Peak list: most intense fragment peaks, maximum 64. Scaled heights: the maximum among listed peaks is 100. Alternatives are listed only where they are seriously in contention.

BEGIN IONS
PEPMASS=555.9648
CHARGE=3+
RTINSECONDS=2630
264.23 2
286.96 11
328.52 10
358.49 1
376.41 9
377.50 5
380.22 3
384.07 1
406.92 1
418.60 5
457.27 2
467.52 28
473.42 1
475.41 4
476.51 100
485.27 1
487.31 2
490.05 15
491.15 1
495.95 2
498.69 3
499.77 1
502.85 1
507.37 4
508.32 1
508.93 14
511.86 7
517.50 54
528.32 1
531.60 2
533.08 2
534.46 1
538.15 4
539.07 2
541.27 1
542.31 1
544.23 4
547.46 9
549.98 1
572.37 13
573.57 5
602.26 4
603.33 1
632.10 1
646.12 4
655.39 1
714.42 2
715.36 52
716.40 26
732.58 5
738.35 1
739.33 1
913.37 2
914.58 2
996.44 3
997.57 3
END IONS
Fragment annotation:
376.41	y_1+ +K[TMT6plex]
475.41	y_2+ +V
572.37	y_3+ +P
286.96	y_3++
476.51	y_6++ +PTT[Phospho]
533.08	y_7++ +L
602.26	b_3+ +[TMT6plex]-ENE
715.36	b_4+ +L
913.37	b_6+ +PT
655.39	y_4-H3PO4+
328.52	y_4-H3PO4++
467.52	y_6-H2O++
996.44	b_7-H3PO4+
498.69	b_7-H3PO4++
547.46	b_8-H3PO4++
573.57	y_3+ M+1
603.33	b_3+ M+1
716.40	b_4+ M+1
First choice: [TMT6plex]-ENELPTT[Phospho]PVK[TMT6plex] (98%)
Modified residues: a TMT 6/10/11-plex tag on the N-terminus, phosphorylation on T7 and a TMT 6/10/11-plex tag on K10
Precursor error: -4.0 ppm
Bond coverage: 6 of 9
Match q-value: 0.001
Neutral mass: 1664.873 Da

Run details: Taxonomy: Homo sapiens. Conditions of this sample: strain: HEK293T; material: cells; extract: phosphopeptide enrichment (Fe-NTA); fraction: 4. Protein cleavage by trypsin. Instrument: Orbitrap Fusion Lumos (fragmentation by CID). Fragments were measured at unit resolution, so match them within 0.5 m/z.